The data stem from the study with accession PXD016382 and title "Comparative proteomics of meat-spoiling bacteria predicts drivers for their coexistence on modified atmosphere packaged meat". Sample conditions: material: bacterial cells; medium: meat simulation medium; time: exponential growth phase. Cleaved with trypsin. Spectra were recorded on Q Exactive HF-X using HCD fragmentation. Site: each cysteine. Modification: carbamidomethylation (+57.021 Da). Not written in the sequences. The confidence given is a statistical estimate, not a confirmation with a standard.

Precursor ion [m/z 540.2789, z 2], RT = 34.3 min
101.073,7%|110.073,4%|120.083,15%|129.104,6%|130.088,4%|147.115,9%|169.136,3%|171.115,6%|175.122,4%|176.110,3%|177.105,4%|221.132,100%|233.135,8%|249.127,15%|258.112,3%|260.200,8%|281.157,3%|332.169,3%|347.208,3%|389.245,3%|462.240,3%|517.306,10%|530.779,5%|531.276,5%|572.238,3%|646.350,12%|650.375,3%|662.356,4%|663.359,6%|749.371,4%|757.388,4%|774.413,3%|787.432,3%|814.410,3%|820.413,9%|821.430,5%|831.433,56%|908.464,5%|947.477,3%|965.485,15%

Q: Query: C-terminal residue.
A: The residue is lysine (K).

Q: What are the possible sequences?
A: TFGQEGAEIK, 0.99

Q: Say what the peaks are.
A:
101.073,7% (Q immonium)|110.073,4% (n/a)|120.083,15% (F immonium)|129.104,6% (y1-H2O)|130.088,4% (y1-NH3)|147.115,9% (y1)|169.136,3% (n/a)|171.115,6% (n/a)|175.122,4% (n/a)|176.110,3% (n/a)|177.105,4% (n/a)|221.132,100% (a2)|233.135,8% (n/a)|249.127,15% (b2)|258.112,3% (internal QE)|260.200,8% (y2)|281.157,3% (n/a)|332.169,3% (n/a)|347.208,3% (n/a)|389.245,3% (y3)|462.240,3% (n/a)|517.306,10% (y5)|530.779,5% (n/a)|531.276,5% (p-H2O++)|572.238,3% (n/a)|646.350,12% (y6)|650.375,3% (n/a)|662.356,4% (n/a)|663.359,6% (n/a)|749.371,4% (n/a)|757.388,4% (y7-NH3)|774.413,3% (y7)|787.432,3% (n/a)|814.410,3% (y8-NH3)|820.413,9% (n/a)|821.430,5% (n/a)|831.433,56% (y8)|908.464,5% (n/a)|947.477,3% (n/a)|965.485,15% (n/a)